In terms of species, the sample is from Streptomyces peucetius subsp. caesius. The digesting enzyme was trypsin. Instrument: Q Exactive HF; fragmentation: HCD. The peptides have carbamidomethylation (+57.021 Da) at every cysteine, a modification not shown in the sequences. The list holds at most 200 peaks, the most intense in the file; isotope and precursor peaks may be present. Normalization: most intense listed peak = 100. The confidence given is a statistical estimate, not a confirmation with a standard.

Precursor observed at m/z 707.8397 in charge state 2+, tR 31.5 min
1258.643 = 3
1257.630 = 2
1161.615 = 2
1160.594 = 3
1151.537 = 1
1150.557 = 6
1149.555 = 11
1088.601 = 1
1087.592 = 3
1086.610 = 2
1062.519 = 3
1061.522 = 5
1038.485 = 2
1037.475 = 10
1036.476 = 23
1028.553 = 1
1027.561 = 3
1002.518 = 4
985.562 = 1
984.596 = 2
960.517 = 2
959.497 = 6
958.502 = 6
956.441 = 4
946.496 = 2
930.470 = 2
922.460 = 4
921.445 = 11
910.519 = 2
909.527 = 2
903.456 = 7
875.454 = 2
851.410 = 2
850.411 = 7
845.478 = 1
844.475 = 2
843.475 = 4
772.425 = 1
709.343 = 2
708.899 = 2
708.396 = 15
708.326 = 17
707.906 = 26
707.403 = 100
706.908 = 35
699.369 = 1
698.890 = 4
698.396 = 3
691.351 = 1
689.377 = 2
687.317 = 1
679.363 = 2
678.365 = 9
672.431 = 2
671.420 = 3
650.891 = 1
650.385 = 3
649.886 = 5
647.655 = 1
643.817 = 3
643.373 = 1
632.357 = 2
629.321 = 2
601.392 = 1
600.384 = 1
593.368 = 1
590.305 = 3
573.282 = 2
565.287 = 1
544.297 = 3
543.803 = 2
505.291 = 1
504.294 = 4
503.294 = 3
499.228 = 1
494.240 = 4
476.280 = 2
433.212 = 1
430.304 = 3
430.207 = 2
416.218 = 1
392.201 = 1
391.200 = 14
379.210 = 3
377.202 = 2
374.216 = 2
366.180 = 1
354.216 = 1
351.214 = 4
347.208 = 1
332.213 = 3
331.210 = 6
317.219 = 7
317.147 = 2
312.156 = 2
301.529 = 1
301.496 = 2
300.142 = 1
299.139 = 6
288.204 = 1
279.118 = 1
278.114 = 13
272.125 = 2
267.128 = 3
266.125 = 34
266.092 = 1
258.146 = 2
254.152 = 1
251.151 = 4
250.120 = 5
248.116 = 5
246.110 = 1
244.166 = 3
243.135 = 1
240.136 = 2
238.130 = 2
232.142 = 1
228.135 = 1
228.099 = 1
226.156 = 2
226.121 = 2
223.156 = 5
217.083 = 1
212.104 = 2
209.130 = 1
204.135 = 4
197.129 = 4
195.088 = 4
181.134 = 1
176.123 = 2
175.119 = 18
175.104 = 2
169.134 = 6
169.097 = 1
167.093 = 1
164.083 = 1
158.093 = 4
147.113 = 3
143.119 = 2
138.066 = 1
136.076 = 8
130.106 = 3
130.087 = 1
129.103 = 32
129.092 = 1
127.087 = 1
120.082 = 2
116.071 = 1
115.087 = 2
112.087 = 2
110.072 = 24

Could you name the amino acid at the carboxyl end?
It is arginine (R).

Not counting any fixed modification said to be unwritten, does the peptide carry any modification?
No.

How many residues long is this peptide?
14 amino acid residues.

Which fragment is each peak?
175.119 → y1 +R
347.208 → y3 +AT
678.365 → y6 +MSL
850.411 → y8 +GD
921.445 → y9 +A
1036.476 → y10 +D
1149.555 → y11 +I
643.817 → y12 2+ +H
266.125 → b3 +AGH
379.210 → b4 +I
494.240 → b5 +D
158.093 → y1-NH3
248.116 → b3-H2O
238.130 → a3
351.214 → a4
366.180 → int. HID
110.072 → imm(H)
112.087 → imm(R-NH3)
176.123 → y1 13C
267.128 → b3 13C
679.363 → y6 13C
851.410 → y8 13C
1037.475 → y10 13C
1038.485 → y10 13C2
1150.557 → y11 13C

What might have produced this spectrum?
AGHIDAGDMSLATR [secure]

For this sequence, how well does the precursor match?
Calculated m/z: 707.8408; error: -1.6 ppm.